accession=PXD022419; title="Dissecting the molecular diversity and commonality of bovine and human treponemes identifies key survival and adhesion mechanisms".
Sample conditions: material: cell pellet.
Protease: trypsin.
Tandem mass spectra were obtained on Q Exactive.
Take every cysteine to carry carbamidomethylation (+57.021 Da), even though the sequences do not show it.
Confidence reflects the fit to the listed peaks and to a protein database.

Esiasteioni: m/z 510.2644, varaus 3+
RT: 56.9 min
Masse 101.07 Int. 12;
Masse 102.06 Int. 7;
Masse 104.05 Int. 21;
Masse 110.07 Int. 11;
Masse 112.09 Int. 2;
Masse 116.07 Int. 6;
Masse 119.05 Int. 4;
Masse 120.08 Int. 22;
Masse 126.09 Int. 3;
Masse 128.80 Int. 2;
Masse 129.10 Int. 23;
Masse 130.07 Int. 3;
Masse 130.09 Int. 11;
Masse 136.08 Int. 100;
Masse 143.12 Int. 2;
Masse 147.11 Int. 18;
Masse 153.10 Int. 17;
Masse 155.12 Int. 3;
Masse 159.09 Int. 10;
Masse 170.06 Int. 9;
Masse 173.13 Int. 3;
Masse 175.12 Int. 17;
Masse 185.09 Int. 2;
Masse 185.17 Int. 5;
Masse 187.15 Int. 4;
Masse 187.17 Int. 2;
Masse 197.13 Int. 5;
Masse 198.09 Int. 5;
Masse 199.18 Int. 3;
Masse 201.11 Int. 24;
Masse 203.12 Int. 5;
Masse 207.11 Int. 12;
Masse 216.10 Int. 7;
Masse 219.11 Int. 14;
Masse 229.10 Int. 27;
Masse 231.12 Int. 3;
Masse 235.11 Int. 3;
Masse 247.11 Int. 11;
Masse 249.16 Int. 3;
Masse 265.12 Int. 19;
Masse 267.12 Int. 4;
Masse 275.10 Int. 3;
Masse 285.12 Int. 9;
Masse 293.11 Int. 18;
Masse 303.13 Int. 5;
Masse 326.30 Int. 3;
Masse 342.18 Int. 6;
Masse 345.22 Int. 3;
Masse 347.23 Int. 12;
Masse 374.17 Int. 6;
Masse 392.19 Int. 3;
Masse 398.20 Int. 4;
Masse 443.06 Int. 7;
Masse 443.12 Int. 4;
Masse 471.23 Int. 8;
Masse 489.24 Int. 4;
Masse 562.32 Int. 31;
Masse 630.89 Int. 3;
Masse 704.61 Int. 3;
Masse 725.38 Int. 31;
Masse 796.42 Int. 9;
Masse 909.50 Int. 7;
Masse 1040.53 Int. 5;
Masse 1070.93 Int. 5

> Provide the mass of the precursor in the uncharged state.
The m/z less the proton mass (1.00728), all multiplied by 3, is 1527.771 Da.

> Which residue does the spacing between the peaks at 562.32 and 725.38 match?
The step is 163.06; tyrosine (Y) has residue mass 163.06 and matches it.

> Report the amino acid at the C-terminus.
That is lysine (K).

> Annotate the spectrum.
101.07 is imm. Q; 102.06 is a1; 104.05 is imm. M; 129.10 is y1-18; 130.09 is y1-17; 136.08 is imm. Y; 147.11 is y1; 197.13 is internal-VP; 198.09 is internal-SQ-18; 201.11 is internal-PM-28; 207.11 is internal-AY-28; 216.10 is internal-SQ; 229.10 is internal-PM; 235.11 is internal-AY; 265.12 is a2; 275.10 is b2-18; 285.12 is internal-SQS-18; 293.11 is b2; 303.13 is internal-SQS; 342.18 is internal-PML; 347.23 is y3; 374.17 is b3-18; 392.19 is b3; 471.23 is b4-18; 489.24 is b4; 562.32 is y5; 725.38 is y6; 796.42 is y7; 909.50 is y8; 1040.53 is y9

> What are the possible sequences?
  EYVPMLAYSQSIK	0.99

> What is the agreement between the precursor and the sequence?
The computed m/z is 510.2620; the error is therefore +4.6 ppm.

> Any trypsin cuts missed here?
Zero missed sites.